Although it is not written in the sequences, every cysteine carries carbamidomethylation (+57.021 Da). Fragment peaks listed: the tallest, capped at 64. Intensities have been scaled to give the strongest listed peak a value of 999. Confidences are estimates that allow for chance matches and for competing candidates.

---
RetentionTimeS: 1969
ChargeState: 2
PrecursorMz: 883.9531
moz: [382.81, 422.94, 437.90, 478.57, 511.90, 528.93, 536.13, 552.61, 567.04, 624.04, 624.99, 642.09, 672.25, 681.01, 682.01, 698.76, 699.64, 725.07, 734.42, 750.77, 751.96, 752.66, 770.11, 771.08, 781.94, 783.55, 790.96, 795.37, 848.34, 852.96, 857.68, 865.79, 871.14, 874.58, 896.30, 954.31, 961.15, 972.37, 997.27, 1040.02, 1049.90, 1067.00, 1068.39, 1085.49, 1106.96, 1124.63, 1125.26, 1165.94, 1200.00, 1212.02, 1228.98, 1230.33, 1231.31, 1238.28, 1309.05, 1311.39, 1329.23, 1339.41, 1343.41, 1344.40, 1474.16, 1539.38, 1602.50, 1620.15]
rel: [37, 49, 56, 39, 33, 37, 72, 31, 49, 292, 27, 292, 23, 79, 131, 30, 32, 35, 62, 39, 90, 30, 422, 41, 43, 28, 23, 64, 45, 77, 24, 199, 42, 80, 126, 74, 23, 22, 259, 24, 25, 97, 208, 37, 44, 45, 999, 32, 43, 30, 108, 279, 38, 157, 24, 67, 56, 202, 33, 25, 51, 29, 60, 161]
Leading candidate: GELQTIGATTLDEYQK
Posterior probability: 99%
Calculated monoisotopic mass: 1765.8734 Da
Precursor mass error: +10.3 ppm
Explained intensity: 64%
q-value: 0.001
Source protein: ATP-dependent Clp protease ATP-binding subunit ClpC (C8U37_12244, A0A2T5IC84)
Protein positions: 314-329
Residues the ladder does not order: G1-Q4, G7-A8, Y14-K16
Ion assignments:
437.90	y3
511.90	b5-NH3
528.93	b5
567.04	y4
624.04	b6-H2O
642.09	b6
681.01	b7-H2O
682.01	y5 or b7-NH3
751.96	b8-H2O
770.11	b8
771.08	b8 13C
871.14	b9
896.30	y7
954.31	b10-H2O
972.37	b10
997.27	y8
1068.39	y9 or b11-NH3
1085.49	b11
1125.26	y10
1238.28	y11
1311.39	b13-H2O
1329.23	b13
1339.41	y12
1602.50	b15-H2O

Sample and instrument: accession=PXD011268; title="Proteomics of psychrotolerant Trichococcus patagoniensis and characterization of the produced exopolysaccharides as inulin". Organism(s): Trichococcus patagoniensis. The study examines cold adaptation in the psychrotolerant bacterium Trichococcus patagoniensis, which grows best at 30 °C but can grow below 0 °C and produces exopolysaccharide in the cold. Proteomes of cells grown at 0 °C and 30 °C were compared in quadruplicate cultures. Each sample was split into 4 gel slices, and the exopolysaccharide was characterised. Proteolysis was carried out with trypsin. Data were collected with CID fragmentation on LTQ Orbitrap. Fragments were measured at unit resolution, so match them within 0.5 m/z.